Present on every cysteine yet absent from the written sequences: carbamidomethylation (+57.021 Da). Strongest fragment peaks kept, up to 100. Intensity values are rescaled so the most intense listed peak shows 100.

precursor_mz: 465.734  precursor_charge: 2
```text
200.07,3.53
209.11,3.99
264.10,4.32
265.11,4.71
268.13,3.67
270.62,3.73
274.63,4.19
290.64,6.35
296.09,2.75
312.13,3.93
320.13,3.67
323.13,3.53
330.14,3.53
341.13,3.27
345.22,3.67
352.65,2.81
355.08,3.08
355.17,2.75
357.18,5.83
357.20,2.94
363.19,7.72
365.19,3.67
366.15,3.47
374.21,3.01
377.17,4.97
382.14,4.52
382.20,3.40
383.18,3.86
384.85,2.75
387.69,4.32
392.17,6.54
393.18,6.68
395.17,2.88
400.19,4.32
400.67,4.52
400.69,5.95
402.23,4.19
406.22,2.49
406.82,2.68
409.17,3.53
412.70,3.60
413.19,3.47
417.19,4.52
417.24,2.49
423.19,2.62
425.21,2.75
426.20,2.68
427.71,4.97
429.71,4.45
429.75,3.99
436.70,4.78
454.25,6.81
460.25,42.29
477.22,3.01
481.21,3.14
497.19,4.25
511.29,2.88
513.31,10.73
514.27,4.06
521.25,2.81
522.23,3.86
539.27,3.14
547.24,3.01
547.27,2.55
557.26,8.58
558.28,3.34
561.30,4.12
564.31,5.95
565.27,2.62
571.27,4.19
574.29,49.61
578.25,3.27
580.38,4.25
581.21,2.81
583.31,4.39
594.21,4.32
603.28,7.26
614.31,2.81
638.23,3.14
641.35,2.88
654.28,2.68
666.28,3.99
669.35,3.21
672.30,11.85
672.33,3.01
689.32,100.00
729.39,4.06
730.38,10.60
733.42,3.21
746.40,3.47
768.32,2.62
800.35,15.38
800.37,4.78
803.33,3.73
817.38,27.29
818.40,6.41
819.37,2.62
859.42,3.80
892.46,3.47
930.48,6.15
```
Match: LQDNPSTR
ID confidence: near certain, 99%
Molecular formula: C37H63N13O15
Intensity explained: 44%
Cleavages seen: 5 of 7
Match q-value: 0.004
Protein: Large ribosomal subunit protein uL30 (rpmD, B8H4F2)
Position in protein: 40-47
Organism: Caulobacter vibrioides
Specificity: one end was not made by the enzyme
Assigned peaks:
363.19,y3 +STR
460.25,y4 +P
574.29,y5 +N
689.32,y6 +D
817.38,y7 +Q
357.18,b3 +LQD
557.26,y5-NH3
672.30,y6-NH3
800.35,y7-NH3
400.19,y7-H2O 2+
400.67,y7-NH3 2+

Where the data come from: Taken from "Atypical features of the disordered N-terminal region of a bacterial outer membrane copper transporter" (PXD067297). The origin of the sample is Caulobacter vibrioides NA1000. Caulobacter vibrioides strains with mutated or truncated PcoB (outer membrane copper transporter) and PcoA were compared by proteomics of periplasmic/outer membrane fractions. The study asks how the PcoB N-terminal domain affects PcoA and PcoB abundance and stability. Recorded for this sample: strain: NA1000; medium: PYE. Enzyme: trypsin. Acquired on timsTOF Pro.